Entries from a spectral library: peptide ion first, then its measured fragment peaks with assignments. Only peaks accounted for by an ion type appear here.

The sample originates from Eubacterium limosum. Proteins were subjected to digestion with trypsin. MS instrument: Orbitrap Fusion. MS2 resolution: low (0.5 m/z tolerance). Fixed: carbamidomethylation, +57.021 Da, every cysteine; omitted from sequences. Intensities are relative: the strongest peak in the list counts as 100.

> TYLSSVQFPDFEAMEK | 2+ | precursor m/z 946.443
552.2 7 b5
607.4 7 y5
633.4 19 b6-H2O
814.4 18 y14^2
908.6 17 b8-H2O
909.6 22 b8-NH3
926.5 60 b8
927.6 12 b8 isotope
966.6 100 y8
967.4 37 y8 isotope
1113.5 78 y9
1114.7 27 y9 isotope
1224.6 15 y10-NH3
1225.6 9 y10-NH3 isotope
1241.6 75 y10
1242.6 39 y10 isotope
1340.7 13 y11
1427.7 11 y12
1428.8 12 y12 isotope
1514.7 11 y13
Confidence: 0.99

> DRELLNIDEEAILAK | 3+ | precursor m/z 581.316
218.2 14 y2
331.2 44 y3
371.4 30 b6^2
387.3 9 y7^2
427.8 100 b7^2
444.5 47 y4 or y8^2
485.4 47 b8^2
492.4 6 y9-H2O^2
501.2 25 y9^2
514.2 10 b4
515.3 35 y5
516.4 11 y5 isotope
540.9 10 b9-H2O^2
549.9 43 b9^2
558.4 39 y10^2
605.4 7 b10-H2O^2
614.4 46 b10^2
627.4 32 b5
628.3 10 b5 isotope
644.4 34 y6
645.3 15 y6 isotope
649.9 56 b11^2
706.5 76 b12^2
741.4 67 b6
742.4 34 b6 isotope
763.0 74 b13^2
773.4 37 y7
774.4 15 y7 isotope
798.5 62 b14^2
854.4 18 b7
855.4 8 b7 isotope
870.4 11 y8-H2O
888.4 81 y8
889.4 42 y8 isotope
969.4 7 b8
1001.6 9 y9
Confidence: 0.99